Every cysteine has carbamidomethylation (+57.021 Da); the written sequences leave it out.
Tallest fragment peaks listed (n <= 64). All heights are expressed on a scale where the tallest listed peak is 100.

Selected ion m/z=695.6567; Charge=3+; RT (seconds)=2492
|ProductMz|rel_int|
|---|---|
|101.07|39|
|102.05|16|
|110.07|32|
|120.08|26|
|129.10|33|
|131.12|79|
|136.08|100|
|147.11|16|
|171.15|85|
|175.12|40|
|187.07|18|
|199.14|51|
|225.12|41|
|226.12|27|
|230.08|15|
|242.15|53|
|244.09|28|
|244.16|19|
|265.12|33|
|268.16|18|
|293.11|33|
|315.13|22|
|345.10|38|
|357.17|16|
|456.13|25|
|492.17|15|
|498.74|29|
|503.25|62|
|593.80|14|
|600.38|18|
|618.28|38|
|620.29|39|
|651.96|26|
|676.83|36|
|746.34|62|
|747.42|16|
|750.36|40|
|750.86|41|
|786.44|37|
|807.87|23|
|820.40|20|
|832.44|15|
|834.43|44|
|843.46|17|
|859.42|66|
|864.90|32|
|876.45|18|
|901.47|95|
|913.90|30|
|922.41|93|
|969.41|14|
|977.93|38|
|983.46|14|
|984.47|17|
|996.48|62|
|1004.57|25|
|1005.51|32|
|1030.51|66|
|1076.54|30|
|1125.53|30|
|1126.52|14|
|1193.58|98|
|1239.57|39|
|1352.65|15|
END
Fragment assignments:
m/z 175.12: y1
m/z 503.25: y4
m/z 618.28: y5
m/z 746.34: y6
m/z 859.42: y7
m/z 996.48: y8
m/z 498.74: y8²⁺
m/z 1125.53: y9
m/z 1239.57: y10
m/z 620.29: y10²⁺
m/z 1352.65: y11
m/z 676.83: y11²⁺
m/z 750.36: y12²⁺
m/z 807.87: y13²⁺
m/z 864.90: y14²⁺
m/z 922.41: y15²⁺
m/z 242.15: b2
m/z 357.17: b3
m/z 913.90: y15-NH3²⁺
m/z 977.93: y16-NH3²⁺
m/z 225.12: b2-NH3
m/z 187.07: int. DA
m/z 230.08: int. DN
m/z 244.09: int. QD
m/z 315.13: int. QDA
m/z 345.10: int. DND
m/z 492.17: int. DNDF
m/z 101.07: immonium Q
m/z 102.05: immonium E
m/z 110.07: immonium H
m/z 120.08: immonium F
m/z 750.86: y12²⁺ M+1
What it could be:
  IQDNDFLNEHLQDAQER (very strong, 99%)
Elemental formula: C87H133N27O33; Theoretical neutral mass: 2083.9559 Da; Error: -3.7 ppm; Bond coverage: 13 of 16; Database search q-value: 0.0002; From protein: Major antigen-like (LOC116302483, A0A6P8IMP2); Protein positions: 1796-1812; Precursor neutral mass: 2083.948 Da

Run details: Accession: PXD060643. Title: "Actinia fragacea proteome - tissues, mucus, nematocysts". Biological source: Actinia fragacea. Conditions of this sample: extract: SDT buffer protein extract, trypsin digest. Cleavage enzyme: trypsin. MS used: Q Exactive HF.